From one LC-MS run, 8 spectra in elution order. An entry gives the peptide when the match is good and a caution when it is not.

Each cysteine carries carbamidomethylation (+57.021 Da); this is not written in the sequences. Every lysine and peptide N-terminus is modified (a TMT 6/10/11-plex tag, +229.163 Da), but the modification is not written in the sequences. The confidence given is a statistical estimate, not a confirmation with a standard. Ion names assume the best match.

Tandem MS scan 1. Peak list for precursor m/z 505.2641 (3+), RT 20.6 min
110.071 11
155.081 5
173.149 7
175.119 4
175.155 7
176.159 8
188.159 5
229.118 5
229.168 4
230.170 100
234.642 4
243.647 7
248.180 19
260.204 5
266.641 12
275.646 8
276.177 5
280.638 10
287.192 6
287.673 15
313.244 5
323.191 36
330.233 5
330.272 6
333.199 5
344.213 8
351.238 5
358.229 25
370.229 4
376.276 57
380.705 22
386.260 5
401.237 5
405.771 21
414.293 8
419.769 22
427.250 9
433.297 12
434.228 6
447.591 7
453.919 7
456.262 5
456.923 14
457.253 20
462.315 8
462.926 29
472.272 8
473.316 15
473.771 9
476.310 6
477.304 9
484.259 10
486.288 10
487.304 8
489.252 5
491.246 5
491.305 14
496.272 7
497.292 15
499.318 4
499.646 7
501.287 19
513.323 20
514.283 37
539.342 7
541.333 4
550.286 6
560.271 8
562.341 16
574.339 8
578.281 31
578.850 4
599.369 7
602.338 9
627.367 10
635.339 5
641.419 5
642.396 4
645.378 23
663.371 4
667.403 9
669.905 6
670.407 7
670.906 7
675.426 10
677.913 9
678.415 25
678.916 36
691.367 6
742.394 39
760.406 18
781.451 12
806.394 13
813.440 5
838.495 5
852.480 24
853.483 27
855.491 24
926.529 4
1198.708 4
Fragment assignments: 230.170 (tag ion); 376.276 (y1); 742.394 (b6-64); 514.283 (b4-64); 578.281 (b4); 806.394 (b6); 627.367 (b5-64); 427.250 (b3-64); 560.271 (b4-18); 487.304 (y2-18); 691.367 (b5); 287.192 (b1); 434.228 (b2); 550.286 (a4); 491.246 (b3); 663.371 (a5); 370.229 (b2-64)
Possible identities:
#1 GM(+15.99)GSLDAMEK isolated at M+1 (confidence 75%)

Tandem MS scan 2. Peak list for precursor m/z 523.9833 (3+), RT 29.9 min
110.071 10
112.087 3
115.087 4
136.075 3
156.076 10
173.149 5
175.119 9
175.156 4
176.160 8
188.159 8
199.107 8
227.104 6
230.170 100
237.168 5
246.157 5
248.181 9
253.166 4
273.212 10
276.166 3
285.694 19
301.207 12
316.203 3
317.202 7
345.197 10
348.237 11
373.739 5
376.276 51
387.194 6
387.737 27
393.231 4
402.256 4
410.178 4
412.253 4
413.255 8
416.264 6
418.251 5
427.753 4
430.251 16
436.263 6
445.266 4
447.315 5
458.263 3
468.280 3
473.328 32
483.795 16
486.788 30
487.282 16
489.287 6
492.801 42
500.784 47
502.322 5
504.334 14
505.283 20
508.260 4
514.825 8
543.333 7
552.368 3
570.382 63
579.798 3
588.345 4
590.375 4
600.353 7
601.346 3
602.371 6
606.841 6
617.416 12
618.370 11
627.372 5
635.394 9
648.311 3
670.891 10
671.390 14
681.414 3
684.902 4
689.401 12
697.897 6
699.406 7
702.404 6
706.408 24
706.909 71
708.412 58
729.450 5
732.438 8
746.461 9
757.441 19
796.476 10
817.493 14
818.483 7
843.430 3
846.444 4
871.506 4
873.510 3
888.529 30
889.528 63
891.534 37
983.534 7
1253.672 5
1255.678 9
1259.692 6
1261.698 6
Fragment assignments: 230.170 (tag ion); 570.382 (y3); 376.276 (y1); 500.784 (b7^2+); 473.328 (y2); 387.737 (b5^2+); 505.283 (b3); 285.694 (y3^2+); 757.441 (b5-17); 618.370 (b4); 796.476 (y5); 600.353 (b4-18); 983.534 (b7-17); 317.202 (b1); 436.263 (b6^2+); 418.251 (b2); 627.372 (y9^2+); 237.168 (y2^2+); 590.375 (a4); 427.753 (b6-17^2+); 681.414 (y4-18); 552.368 (y3-18); 112.087 (immonium R-17); 468.280 (y6-17^2+)
Possible identities:
#1 STSLRPEPPK (confidence 99%)
Chemical formula: C64[13C]8H122N16[15N]2O20 | Monoisotopic mass: 1568.9292 Da | Precursor mass error: -0.7 ppm | Cleavages seen: 9 of 9 | From protein: Bromodomain-containing protein 4 (Brd4, Q9ESU6) | Cleavage: one end was not made by the enzyme

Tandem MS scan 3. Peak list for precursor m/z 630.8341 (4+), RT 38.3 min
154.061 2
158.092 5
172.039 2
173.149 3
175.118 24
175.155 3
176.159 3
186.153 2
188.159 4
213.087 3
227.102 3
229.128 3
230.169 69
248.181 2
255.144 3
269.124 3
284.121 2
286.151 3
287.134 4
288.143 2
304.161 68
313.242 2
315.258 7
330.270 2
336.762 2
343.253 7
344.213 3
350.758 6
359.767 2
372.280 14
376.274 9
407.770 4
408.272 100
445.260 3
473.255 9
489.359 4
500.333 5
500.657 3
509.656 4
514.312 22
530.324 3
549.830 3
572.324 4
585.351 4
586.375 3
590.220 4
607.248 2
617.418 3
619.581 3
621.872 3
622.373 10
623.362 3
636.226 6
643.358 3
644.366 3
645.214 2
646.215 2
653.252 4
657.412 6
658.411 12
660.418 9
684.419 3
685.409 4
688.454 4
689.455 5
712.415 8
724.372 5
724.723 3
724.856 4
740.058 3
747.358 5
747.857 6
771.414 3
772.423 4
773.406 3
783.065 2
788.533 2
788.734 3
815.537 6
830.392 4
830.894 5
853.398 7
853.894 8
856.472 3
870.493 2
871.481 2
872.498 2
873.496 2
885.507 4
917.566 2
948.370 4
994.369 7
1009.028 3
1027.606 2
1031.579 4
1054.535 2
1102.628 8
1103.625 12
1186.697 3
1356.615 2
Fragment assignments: 408.272 (b3^2+); 230.169 (tag ion); 304.161 (y2); 175.118 (y1); 514.312 (b5^2+); 853.894 (y12^2+ M+1); 853.398 (y12^2+); 315.258 (a1); 343.253 (b1); 815.537 (b3); 747.857 (y10^2+ M+1); 350.758 (b2^2+); 747.358 (y10^2+); 158.092 (y1-17); 287.134 (y2-17); 286.151 (y2-18); 549.830 (b6^2+); 284.121 (PDA internal)
Possible identities:
#1 IKDPDASKPEDW(+31.99)DER (confidence 80%)

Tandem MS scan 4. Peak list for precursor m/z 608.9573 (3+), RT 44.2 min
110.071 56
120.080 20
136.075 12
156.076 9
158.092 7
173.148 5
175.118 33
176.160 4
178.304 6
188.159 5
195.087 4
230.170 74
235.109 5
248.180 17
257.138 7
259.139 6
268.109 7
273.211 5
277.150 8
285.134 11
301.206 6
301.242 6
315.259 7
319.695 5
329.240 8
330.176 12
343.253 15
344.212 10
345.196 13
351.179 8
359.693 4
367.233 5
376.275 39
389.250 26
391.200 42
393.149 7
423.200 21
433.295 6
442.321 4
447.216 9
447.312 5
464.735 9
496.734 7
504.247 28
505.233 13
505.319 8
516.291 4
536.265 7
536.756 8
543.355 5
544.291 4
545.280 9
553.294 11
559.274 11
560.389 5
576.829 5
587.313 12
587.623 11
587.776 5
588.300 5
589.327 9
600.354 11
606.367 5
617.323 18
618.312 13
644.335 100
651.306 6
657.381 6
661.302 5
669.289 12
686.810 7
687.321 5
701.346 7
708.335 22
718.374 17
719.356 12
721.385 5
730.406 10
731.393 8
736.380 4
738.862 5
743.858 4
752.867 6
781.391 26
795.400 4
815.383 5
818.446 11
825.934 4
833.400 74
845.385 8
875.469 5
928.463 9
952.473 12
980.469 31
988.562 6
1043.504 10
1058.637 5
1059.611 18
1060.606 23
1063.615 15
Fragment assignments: 644.335 (y6-64); 833.400 (b5); 230.170 (tag ion); 110.071 (immonium H); 391.200 (y7-64^2+); 175.118 (y1); 980.469 (b6); 389.250 (y3); 781.391 (y7-64); 708.335 (y6); 423.200 (y7^2+); 120.080 (immonium F); 345.196 (b1); 618.312 (b3); 505.233 (b2); 587.313 (y5-64); 952.473 (a6); 719.356 (b4); 587.623 (parent-64^3+); 559.274 (b7^2+); 464.735 (y8-64^2+); 928.463 (y8-64); 845.385 (y7); 496.734 (y8^2+); 158.092 (y1-17); 701.346 (b4-18); 259.139 (y2-17); 651.306 (y5); 815.383 (b5-18); 661.302 (b9^2+); 587.776 (b8^2+)
Possible identities:
#1 N(+0.98)CLTNFHGM(+15.99)DLTR (confidence 65%)
#2 NCLTN(+0.98)FHGM(+15.99)DLTR (confidence 30%)
These differ only in where the modification sits.

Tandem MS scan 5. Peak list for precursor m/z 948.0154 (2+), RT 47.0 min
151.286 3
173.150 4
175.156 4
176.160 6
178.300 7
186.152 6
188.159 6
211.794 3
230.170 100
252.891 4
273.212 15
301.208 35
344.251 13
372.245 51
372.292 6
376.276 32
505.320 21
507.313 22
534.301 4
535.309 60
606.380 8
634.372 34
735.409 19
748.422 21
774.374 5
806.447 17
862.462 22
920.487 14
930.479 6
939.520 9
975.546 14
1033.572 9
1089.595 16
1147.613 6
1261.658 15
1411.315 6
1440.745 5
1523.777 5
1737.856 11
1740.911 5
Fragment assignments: 230.170 (tag ion); 535.309 (b3); 372.245 (b2); 301.208 (b1); 634.372 (b4); 376.276 (y1); 862.462 (b6); 507.313 (a3); 505.320 (y2); 748.422 (b5); 735.409 (y4); 806.447 (y5); 1089.595 (b8); 273.212 (a1); 1261.658 (b10); 975.546 (b7); 920.487 (y6); 344.251 (a2); 1033.572 (y7); 606.380 (a4); 1147.613 (y8); 1523.777 (y11)
Possible identities:
#1 AAYVNNLNATEEK (confidence 99%)
Chemical formula: C77[13C]8H137N19[15N]2O27 | Monoisotopic mass: 1894.0202 Da | Precursor mass error: -2.1 ppm | Cleavages seen: 12 of 12 | From protein: Superoxide dismutase [Mn], mitochondrial (Sod2, P09671) | Cleavage: one end was not made by the enzyme

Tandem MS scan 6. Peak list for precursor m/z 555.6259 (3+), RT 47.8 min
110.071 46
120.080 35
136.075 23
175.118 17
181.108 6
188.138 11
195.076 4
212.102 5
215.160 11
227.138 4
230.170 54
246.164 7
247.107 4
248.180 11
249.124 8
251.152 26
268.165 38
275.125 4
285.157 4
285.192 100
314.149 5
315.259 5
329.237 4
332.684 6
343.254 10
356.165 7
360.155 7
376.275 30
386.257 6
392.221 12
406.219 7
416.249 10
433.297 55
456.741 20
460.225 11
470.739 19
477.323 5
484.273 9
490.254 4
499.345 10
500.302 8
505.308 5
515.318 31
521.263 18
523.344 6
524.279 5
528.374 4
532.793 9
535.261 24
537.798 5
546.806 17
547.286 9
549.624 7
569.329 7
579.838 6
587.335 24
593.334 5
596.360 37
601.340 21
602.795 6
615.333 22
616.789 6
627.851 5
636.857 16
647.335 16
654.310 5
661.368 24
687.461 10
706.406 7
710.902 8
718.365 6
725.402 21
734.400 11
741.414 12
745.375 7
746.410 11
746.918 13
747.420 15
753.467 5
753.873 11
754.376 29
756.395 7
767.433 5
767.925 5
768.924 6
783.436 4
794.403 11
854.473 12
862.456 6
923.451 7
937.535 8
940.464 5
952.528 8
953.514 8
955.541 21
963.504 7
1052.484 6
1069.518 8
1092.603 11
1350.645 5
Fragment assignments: 433.297 (y2); 230.170 (tag ion); 596.360 (y3); 120.080 (immonium F); 376.275 (y1); 251.152 (b2^2+); 535.261 (b6^2+); 136.075 (immonium Y); 725.402 (y4); 470.739 (b5^2+); 647.335 (b3-17); 794.403 (b4-17); 484.273 (b2-17); 1069.518 (b6); 923.451 (b5-17); 406.219 (b4^2+); 549.624 (parent-18^3+); 616.789 (b7^2+); 332.684 (b3^2+); 1052.484 (b6-17); 940.464 (b5)
Possible identities:
#1 RDYFEEYGK (confidence 99%)
Chemical formula: C71[13C]8H115N15[15N]2O22 | Monoisotopic mass: 1663.8612 Da | Precursor mass error: -3.2 ppm | Cleavages seen: 7 of 8 | Cleavage: one end was not made by the enzyme

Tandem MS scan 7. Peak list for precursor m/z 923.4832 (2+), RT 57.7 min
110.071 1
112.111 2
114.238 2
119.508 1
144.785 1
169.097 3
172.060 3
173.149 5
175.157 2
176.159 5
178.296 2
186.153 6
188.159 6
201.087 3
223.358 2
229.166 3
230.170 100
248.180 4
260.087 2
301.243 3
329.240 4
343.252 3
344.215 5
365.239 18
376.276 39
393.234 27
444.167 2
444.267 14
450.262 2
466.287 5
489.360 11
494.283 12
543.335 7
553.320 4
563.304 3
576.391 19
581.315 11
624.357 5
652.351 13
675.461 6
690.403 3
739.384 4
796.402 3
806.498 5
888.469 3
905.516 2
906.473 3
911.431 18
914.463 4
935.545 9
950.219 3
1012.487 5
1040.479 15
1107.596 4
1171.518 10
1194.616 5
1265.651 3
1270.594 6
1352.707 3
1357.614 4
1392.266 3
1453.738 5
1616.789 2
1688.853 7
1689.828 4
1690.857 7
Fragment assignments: 230.170 (tag ion); 376.276 (y1); 393.234 (b1); 576.391 (y3); 911.431 (b7); 365.239 (a1); 1040.479 (b8); 652.351 (b4); 494.283 (b2); 581.315 (b3); 489.360 (y2); 1171.518 (b9); 935.545 (y6); 675.461 (y4); 1270.594 (b10); 806.498 (y5); 624.357 (a4); 1194.616 (y9); 466.287 (a2); 1453.738 (y12); 553.320 (a3); 1357.614 (b11); 1107.596 (y8); 739.384 (b5); 1265.651 (y10); 1352.707 (y11); 796.402 (b6); 563.304 (b3-18); 260.087 (SGD internal)
Possible identities:
#1 YTSASGDEMVSLK (confidence 99%)
Chemical formula: C74[13C]8H134N16[15N]2O27S | Monoisotopic mass: 1844.9596 Da | Precursor mass error: -4.2 ppm | Cleavages seen: 12 of 12 | Cleavage: one end was not made by the enzyme

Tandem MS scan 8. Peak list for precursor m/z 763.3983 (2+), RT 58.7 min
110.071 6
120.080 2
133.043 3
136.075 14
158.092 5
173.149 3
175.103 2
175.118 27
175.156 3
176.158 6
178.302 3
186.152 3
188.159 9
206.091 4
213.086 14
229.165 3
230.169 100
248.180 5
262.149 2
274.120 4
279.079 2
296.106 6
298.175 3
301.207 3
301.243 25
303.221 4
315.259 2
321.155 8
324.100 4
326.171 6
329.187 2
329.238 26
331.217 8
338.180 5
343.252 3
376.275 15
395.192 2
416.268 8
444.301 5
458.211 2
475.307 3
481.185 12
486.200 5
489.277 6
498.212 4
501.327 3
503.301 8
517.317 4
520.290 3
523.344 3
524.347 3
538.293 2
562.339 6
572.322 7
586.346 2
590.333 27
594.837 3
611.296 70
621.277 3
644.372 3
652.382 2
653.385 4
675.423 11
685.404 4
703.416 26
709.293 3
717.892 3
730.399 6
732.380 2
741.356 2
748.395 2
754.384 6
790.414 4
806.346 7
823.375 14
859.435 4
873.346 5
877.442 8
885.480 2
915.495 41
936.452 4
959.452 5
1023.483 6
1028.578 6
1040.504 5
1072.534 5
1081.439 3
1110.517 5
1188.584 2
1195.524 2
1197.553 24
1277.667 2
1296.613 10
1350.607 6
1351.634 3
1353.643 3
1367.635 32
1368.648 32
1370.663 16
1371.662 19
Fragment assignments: 230.169 (tag ion); 611.296 (y4); 915.495 (b7); 590.333 (b4); 175.118 (y1); 329.238 (b1); 703.416 (b5); 301.243 (a1); 1197.553 (y10); 213.086 (PD internal); 823.375 (y6); 136.075 (immonium Y); 481.185 (y3-17); 675.423 (a5); 503.301 (b3); 321.155 (y2-17); 416.268 (b2); 572.322 (b4-18); 806.346 (y6-17); 1023.483 (y8); 326.171 (LPD internal); 562.339 (a4); 296.106 (CY-28 internal); 1028.578 (b8); 754.384 (parent-18^2+); 338.180 (y2); 1110.517 (y9); 486.200 (PDIC internal); 158.092 (y1-17); 936.452 (y7); 685.404 (b5-18); 498.212 (y3); 324.100 (CY internal); 274.120 (IC internal); 133.043 (immonium C(cam)); 709.293 (y5-17); 475.307 (a3); 298.175 (SLP internal)
Possible identities:
#1 VSSSLPDICYR (confidence 99%)
Chemical formula: C63[13C]4H109N16[15N]O21S | Monoisotopic mass: 1524.7809 Da | Precursor mass error: +0.7 ppm | Cleavages seen: 9 of 10 | Cleavage: one end was not made by the enzyme

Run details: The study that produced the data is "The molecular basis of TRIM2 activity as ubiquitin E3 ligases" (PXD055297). Species in the dataset: Homo sapiens and Mus musculus. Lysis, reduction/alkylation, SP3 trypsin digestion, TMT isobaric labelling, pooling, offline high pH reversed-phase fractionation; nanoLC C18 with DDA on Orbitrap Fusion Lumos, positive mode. Experimental condition: method: TMT isobaric labelling, high pH reversed-phase fractionation, nanoLC-MS/MS DDA; fraction: fraction 11. The protease here was trypsin. The fragmentation method was HCD.